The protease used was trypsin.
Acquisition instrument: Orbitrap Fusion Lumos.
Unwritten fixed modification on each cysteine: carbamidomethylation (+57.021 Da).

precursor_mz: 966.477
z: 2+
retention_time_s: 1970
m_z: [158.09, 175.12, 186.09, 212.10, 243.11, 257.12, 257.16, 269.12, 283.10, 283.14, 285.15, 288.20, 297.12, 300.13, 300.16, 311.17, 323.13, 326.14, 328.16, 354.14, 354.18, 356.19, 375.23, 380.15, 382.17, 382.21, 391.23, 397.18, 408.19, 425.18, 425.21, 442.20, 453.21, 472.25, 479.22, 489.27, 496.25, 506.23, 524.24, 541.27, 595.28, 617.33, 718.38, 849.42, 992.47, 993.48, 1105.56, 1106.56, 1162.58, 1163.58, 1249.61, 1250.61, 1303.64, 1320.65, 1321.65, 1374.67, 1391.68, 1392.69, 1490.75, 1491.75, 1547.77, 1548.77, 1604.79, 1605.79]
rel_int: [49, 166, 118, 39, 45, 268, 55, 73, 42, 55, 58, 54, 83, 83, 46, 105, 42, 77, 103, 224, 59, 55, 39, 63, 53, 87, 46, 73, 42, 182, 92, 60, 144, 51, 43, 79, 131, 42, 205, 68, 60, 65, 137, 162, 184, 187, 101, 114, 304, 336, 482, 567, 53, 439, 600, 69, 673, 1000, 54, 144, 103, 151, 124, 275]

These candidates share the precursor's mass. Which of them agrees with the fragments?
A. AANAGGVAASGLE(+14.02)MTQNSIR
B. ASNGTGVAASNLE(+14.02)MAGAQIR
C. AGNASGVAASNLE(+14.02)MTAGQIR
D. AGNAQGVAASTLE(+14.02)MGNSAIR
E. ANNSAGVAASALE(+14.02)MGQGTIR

Answer: A

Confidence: 0.90
Assigned peaks: 158.09 (y1-NH3) | 175.12 (y1) | 186.09 (AN internal) | 243.11 (QN internal) | 257.12 (b3) | 285.15 (AGGV internal) | 288.20 (y2) | 300.13 (NAGG internal) | 300.16 (a4) | 328.16 (b4) | 375.23 (y3) | 425.18 (b6-NH3) | 442.20 (b6) | 472.25 (y4-NH3) | 489.27 (y4) | 524.24 (b7-NH3) | 541.27 (b7) | 595.28 (b8-NH3) | 617.33 (y5) | 718.38 (y6) | 849.42 (y7) | 992.47 (y8) | 993.48 (y8 isotope) | 1105.56 (y9) | 1106.56 (y9 isotope) | 1162.58 (y10) | 1163.58 (y10 isotope) | 1249.61 (y11) | 1250.61 (y11 isotope) | 1320.65 (y12) | 1321.65 (y12 isotope) | 1391.68 (y13) | 1392.69 (y13 isotope) | 1490.75 (y14) | 1547.77 (y15) | 1548.77 (y15 isotope) | 1604.79 (y16)